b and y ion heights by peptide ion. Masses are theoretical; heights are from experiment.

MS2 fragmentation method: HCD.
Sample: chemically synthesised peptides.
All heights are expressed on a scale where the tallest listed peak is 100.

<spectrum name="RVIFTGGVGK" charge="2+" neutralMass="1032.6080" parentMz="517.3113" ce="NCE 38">
<msms>
  <peak mz="147.113" intensity="27" annotation="y1+"/>
  <peak mz="204.134" intensity="72" annotation="y2+"/>
  <peak mz="256.177" intensity="3" annotation="b2+"/>
  <peak mz="303.203" intensity="6" annotation="y3+"/>
  <peak mz="309.192" intensity="2" annotation="b5++"/>
  <peak mz="337.703" intensity="2" annotation="b6++"/>
  <peak mz="360.224" intensity="4" annotation="y4+"/>
  <peak mz="366.214" intensity="1" annotation="b7++"/>
  <peak mz="369.261" intensity="9" annotation="b3+"/>
  <peak mz="417.246" intensity="5" annotation="y5+"/>
  <peak mz="516.329" intensity="9" annotation="b4+"/>
  <peak mz="518.293" intensity="4" annotation="y6+"/>
  <peak mz="617.377" intensity="5" annotation="b5+"/>
  <peak mz="665.362" intensity="3" annotation="y7+"/>
  <peak mz="674.398" intensity="10" annotation="b6+"/>
  <peak mz="731.420" intensity="100" annotation="b7+"/>
  <peak mz="778.446" intensity="2" annotation="y8+"/>
  <peak mz="830.488" intensity="19" annotation="b8+"/>
  <peak mz="877.514" intensity="2" annotation="y9+"/>
  <peak mz="887.510" intensity="19" annotation="b9+"/>
</msms>
</spectrum>

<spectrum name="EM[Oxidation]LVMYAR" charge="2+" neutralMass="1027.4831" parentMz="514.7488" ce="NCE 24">
<msms>
  <peak mz="175.119" intensity="7" annotation="y1+"/>
  <peak mz="246.156" intensity="14" annotation="y2+"/>
  <peak mz="277.085" intensity="16" annotation="b2+"/>
  <peak mz="376.710" intensity="2" annotation="y6++"/>
  <peak mz="390.169" intensity="7" annotation="b3+"/>
  <peak mz="409.219" intensity="46" annotation="y3+"/>
  <peak mz="450.228" intensity="6" annotation="y7++"/>
  <peak mz="489.238" intensity="3" annotation="b4+"/>
  <peak mz="540.260" intensity="100" annotation="y4+"/>
  <peak mz="639.328" intensity="53" annotation="y5+"/>
  <peak mz="752.412" intensity="57" annotation="y6+"/>
</msms>
</spectrum>

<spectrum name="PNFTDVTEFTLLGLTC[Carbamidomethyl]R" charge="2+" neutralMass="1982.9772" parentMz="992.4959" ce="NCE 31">
<msms>
  <peak mz="175.119" intensity="11" annotation="y1+"/>
  <peak mz="212.103" intensity="100" annotation="b2+"/>
  <peak mz="335.150" intensity="4" annotation="y2+"/>
  <peak mz="359.171" intensity="47" annotation="b3+"/>
  <peak mz="436.197" intensity="21" annotation="y3+"/>
  <peak mz="460.219" intensity="18" annotation="b4+"/>
  <peak mz="549.281" intensity="8" annotation="y4+"/>
  <peak mz="575.246" intensity="61" annotation="b5+"/>
  <peak mz="606.303" intensity="62" annotation="y5+"/>
  <peak mz="674.314" intensity="15" annotation="b6+"/>
  <peak mz="719.387" intensity="34" annotation="y6+"/>
  <peak mz="775.362" intensity="3" annotation="b7+"/>
  <peak mz="832.471" intensity="25" annotation="y7+"/>
  <peak mz="904.405" intensity="7" annotation="b8+"/>
  <peak mz="933.519" intensity="38" annotation="y8+"/>
  <peak mz="1051.473" intensity="3" annotation="b9+"/>
  <peak mz="1080.587" intensity="55" annotation="y9+"/>
  <peak mz="1209.630" intensity="39" annotation="y10+"/>
  <peak mz="1310.677" intensity="98" annotation="y11+"/>
  <peak mz="1409.746" intensity="27" annotation="y12+"/>
  <peak mz="1524.773" intensity="24" annotation="y13+"/>
  <peak mz="1625.820" intensity="20" annotation="y14+"/>
  <peak mz="1772.889" intensity="8" annotation="y15+"/>
</msms>
</spectrum>